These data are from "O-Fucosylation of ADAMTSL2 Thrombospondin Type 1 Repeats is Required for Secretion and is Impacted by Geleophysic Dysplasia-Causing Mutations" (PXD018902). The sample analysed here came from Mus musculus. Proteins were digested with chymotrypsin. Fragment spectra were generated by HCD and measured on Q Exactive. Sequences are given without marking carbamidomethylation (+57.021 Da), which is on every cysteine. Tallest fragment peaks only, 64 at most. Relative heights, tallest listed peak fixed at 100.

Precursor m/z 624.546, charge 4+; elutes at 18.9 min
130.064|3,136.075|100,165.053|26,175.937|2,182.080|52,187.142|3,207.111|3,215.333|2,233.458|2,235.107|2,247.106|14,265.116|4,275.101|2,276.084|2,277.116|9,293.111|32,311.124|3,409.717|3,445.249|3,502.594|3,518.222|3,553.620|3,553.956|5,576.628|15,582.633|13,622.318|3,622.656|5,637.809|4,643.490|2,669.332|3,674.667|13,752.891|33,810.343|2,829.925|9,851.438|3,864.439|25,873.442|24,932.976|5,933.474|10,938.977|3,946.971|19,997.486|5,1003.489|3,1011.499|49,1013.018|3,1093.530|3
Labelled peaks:
- immonium Y, 136.08
- y1, 182.08
- int SF-CO, 207.11
- int SF, 235.11
- int FE, 277.12
- y2-H2O, 293.11
- y2, 311.12
- int PGSFE, 518.22
- b14 3+, 553.62
- b14 3+ isotope, 553.96
- b15 3+, 582.63
- b17 3+, 674.67
- b12 2+, 752.89
- b14 2+, 829.93
- b15-H2O 2+, 864.44
- b15 2+, 873.44
- b16 2+, 946.97
- b17 2+, 1011.50
Interpretation: HKEREQPPRFAQPGSFEYEY (90%)
Modifications: none
Molecular formula: C113H159N31O34
Matched intensity: 74%
Bond coverage: 7 of 19
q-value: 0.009
Stretches of unproven order: H1-Q12, P13-G14